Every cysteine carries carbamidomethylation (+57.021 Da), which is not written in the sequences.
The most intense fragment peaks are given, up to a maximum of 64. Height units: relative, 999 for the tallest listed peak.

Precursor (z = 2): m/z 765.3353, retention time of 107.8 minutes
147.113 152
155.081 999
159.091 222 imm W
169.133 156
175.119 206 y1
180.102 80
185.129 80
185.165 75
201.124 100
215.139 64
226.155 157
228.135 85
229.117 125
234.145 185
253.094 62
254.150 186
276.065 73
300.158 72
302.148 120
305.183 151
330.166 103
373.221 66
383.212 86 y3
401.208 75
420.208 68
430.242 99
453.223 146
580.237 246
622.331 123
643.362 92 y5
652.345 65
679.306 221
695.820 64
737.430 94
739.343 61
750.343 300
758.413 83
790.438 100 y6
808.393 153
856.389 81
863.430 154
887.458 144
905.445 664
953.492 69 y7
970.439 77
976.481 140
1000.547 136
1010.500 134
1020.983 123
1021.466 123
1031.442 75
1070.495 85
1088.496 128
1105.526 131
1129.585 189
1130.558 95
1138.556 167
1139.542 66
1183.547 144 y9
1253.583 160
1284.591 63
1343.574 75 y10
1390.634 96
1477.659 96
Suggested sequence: WCDDYFFIAHR - probable, 90%
Modified residues: only the fixed ones
Elemental formula: C72H92N18O18S
Calculated monoisotopic mass: 1528.6558 Da
Mass error: +0.2 ppm
Intensity explained: 11%
Backbone bonds with an ion: 7 of 10
Protein: Oxygen-dependent coproporphyrinogen-III oxidase, mitochondrial (Cpox, Q3B7D0)
Residues: 307-317
Organism: Rattus norvegicus
Measured neutral mass: 1528.656 Da
Order not fixed by the main ion series: F7-I8, A9-H10
Likely also present: GPVTDLAYSHDGAFLAVCDASK, 3+, precursor 765.36. Ions: y1 147.113, b2 155.081, y2 234.145, b3 254.150, y4 420.208, y5 580.237, y6 679.306, y7 750.343, y11 1138.556, y12 1253.583, y13 1390.634, y14 1477.659

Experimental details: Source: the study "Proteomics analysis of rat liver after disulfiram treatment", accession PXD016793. The biological material was derived from Rattus norvegicus. Conditions of this sample: strain: Sprague-Dawley; material: liver; treatment: none (standard diet alone); dose: 0 mg/kg body weight; medium: standard diet; time: 12 weeks. The protease here was trypsin. Tandem mass spectra were obtained on Q Exactive by means of HCD fragmentation.